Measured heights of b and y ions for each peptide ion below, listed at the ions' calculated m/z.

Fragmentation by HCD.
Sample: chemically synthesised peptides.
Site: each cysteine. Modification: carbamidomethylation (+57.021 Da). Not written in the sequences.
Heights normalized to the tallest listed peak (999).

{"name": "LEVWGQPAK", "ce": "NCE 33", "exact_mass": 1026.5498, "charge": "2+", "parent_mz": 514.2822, "data": [[147.1128,534,"y1"],[218.1499,136,"y2"],[243.1339,999,"b2"],[315.2027,897,"y3"],[342.2024,106,"b3"],[500.2827,449,"y5"],[686.3621,780,"y6"],[785.4304,578,"y7"],[914.4730,159,"y8"]]}

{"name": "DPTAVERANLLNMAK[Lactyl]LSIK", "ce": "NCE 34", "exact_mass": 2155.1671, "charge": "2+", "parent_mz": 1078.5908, "data": [[147.1128,459,"y1"],[213.0870,243,"b2"],[347.2289,999,"y3"],[460.3130,754,"y4"],[660.4291,657,"y5"],[731.4662,701,"y6"],[886.5085,600,"y15 2+"],[1772.0099,464,"y15"]]}

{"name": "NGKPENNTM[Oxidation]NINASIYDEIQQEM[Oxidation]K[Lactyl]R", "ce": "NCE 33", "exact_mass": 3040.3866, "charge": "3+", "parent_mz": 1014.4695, "data": [[175.1190,756,"y1"],[375.2350,285,"y2"],[522.2704,354,"y3"],[651.3130,653,"y4"],[779.3716,778,"y5"],[889.4124,206,"b16 2+"],[907.4302,999,"y6"],[1020.5143,445,"y7"],[1149.5569,274,"y8"],[1264.5837,733,"y9"],[1427.6471,958,"y10"],[1627.7632,198,"y12"]]}

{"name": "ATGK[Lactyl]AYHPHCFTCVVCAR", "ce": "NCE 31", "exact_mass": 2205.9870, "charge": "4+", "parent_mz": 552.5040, "data": [[173.0921,845,"b2"],[175.1190,999,"y1"],[230.1135,105,"b3"],[246.1561,545,"y2"],[430.2296,264,"b4"],[501.2667,126,"b5"],[515.2287,37,"y12 3+"],[518.2540,159,"b9 2+"],[586.7541,55,"y9 2+"],[593.2621,235,"y14 3+"],[601.2765,97,"b15 3+"],[678.2991,144,"b17 3+"],[772.3394,146,"y12 2+"],[801.3890,278,"b7"],[853.8710,55,"y13 2+"],[865.4019,108,"y7"],[1035.5006,61,"b9"],[1543.6715,15,"y12"]]}

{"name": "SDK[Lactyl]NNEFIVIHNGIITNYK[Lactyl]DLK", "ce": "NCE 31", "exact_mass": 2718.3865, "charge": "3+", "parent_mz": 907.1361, "data": [[147.1128,292,"y1"],[203.0663,178,"b2"],[260.1969,574,"y2"],[288.1736,9,"y4 2+"],[375.2238,243,"y3"],[403.1823,999,"b3"],[454.1932,83,"b7 2+"],[510.7353,7,"b8 2+"],[517.2253,183,"b4"],[533.7926,18,"y8 2+"],[560.2695,14,"b9 2+"],[575.3399,191,"y4"],[631.2682,67,"b5"],[738.4033,145,"y5"],[742.3624,62,"b12 2+"],[744.3963,673,"y12 2+"],[760.3108,149,"b6"],[770.8732,33,"b13 2+"],[800.9383,247,"y13 2+"],[827.4152,23,"b14 2+"],[850.4725,387,"y14 2+"],[852.4462,279,"y6"],[883.9572,22,"b15 2+"],[934.4811,6,"b16 2+"],[953.4938,670,"y7"],[980.5488,246,"y16 2+"],[1020.4633,10,"b8"],[1045.0701,170,"y17 2+"],[1066.5779,518,"y8"],[1073.0342,23,"b18 2+"],[1102.0916,180,"y18 2+"],[1119.5317,20,"b9"],[1159.1129,291,"y19 2+"],[1179.6620,89,"y9"],[1230.6057,17,"b20 2+"],[1232.6157,10,"b10"],[1236.6835,359,"y10"],[1259.1710,6,"y20 2+"],[1350.7263,330,"y11"],[1487.7853,263,"y12"],[1540.7390,6,"b13"],[1600.8694,184,"y13"],[1653.8231,2,"b14"],[1699.9377,42,"y14"],[1960.0902,7,"y16"]]}

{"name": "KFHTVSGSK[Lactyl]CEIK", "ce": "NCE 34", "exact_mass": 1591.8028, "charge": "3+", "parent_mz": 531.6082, "data": [[147.1128,999,"y1"],[257.6423,137,"b4 2+"],[260.1969,427,"y2"],[413.2296,336,"b3"],[422.7192,133,"b8 2+"],[447.2235,162,"y7 2+"],[514.2772,367,"b4"],[522.7773,309,"b9 2+"],[757.3992,548,"b7"],[844.4312,164,"b8"],[893.4397,351,"y7"]]}

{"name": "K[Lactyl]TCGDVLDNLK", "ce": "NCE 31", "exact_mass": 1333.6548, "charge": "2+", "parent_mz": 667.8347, "data": [[147.1128,999,"y1"],[260.1969,287,"y2"],[302.1711,870,"b2"],[374.2398,310,"y3"],[489.2667,510,"y4"],[519.2231,209,"b4"],[594.7819,291,"b10 2+"],[602.3508,445,"y5"],[701.4192,246,"y6"],[846.4026,58,"b7"],[873.4677,531,"y8"]]}

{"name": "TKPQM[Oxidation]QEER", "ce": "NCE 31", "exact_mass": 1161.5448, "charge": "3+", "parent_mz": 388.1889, "data": [[175.1190,433,"y1"],[230.1499,327,"b2"],[301.6520,63,"b5 2+"],[304.1616,508,"y2"],[354.6527,75,"y5 2+"],[418.6820,115,"y6 2+"],[433.2041,718,"y3"],[455.2613,138,"b4"],[467.2084,999,"y7 2+"],[531.2559,458,"y8 2+"],[561.2627,527,"y4"],[708.2981,141,"y5"],[836.3567,21,"y6"],[933.4095,39,"y7"]]}

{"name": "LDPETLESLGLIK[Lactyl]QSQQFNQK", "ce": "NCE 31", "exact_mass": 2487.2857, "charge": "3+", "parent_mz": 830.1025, "data": [[147.1128,533,"y1"],[195.1108,48,"y3 2+"],[229.1183,242,"b2"],[275.1714,243,"y2"],[389.2143,716,"y3"],[455.2137,53,"b4"],[536.2827,415,"y4"],[556.2613,121,"b5"],[604.3069,187,"y9 2+"],[664.3413,72,"y5"],[798.3880,344,"b7"],[879.4319,776,"y7"],[885.4200,125,"b8"],[1007.4905,999,"y8"],[1017.5469,114,"y17 2+"],[1055.5255,154,"b10"],[1207.6066,471,"y9"],[1320.6907,318,"y10"]]}

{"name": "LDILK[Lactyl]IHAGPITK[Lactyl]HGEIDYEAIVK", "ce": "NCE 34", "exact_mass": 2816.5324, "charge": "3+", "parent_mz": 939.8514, "data": [[147.1128,999,"y1"],[229.1183,440,"b2"],[246.1812,490,"y2"],[342.2024,720,"b3"],[359.2653,188,"y3"],[430.3024,226,"y4"],[455.2864,240,"b4"],[517.3057,233,"b9 2+"],[637.3248,205,"y11 2+"],[655.4025,420,"b5"],[722.4083,202,"y6"],[737.3828,161,"y12 2+"],[768.4866,113,"b6"],[837.4352,81,"y7"],[841.4854,94,"b14 2+"],[905.5455,291,"b7"],[921.4858,459,"y16 2+"],[934.5175,338,"b16 2+"],[950.5193,133,"y8"],[957.0044,151,"y17 2+"],[976.5826,270,"b8"],[1025.5338,499,"y18 2+"],[1033.6040,270,"b9"],[1048.5730,253,"b18 2+"],[1079.5619,109,"y9"],[1082.0758,226,"y19 2+"],[1130.1046,195,"b19 2+"],[1136.5834,505,"y10"],[1182.1339,219,"y20 2+"],[1194.6259,195,"b20 2+"],[1230.1445,380,"b21 2+"],[1243.7408,153,"b11"],[1273.6423,389,"y11"],[1286.6865,140,"b22 2+"],[1574.8060,136,"y13"]]}

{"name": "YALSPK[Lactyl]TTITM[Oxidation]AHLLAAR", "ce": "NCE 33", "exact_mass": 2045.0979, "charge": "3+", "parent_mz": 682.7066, "data": [[175.1190,124,"y1"],[235.1077,999,"b2"],[246.1561,66,"y2"],[317.1932,164,"y3"],[340.7137,58,"y6 2+"],[348.1918,361,"b3"],[376.2323,23,"y7 2+"],[430.2773,209,"y4"],[435.2238,111,"b4"],[449.7500,17,"y8 2+"],[500.2738,196,"y9 2+"],[543.3613,213,"y5"],[556.8159,61,"y10 2+"],[607.3397,100,"y11 2+"],[657.8635,244,"y12 2+"],[680.4202,217,"y6"],[751.4573,182,"y7"],[757.9216,138,"y13 2+"],[806.4480,555,"y14 2+"],[849.9640,145,"y15 2+"],[898.4927,101,"y8"],[942.0246,11,"y17 2+"],[999.5404,337,"y9"],[1112.6245,120,"y10"],[1213.6721,195,"y11"],[1314.7198,278,"y12"],[1514.8359,45,"y13"]]}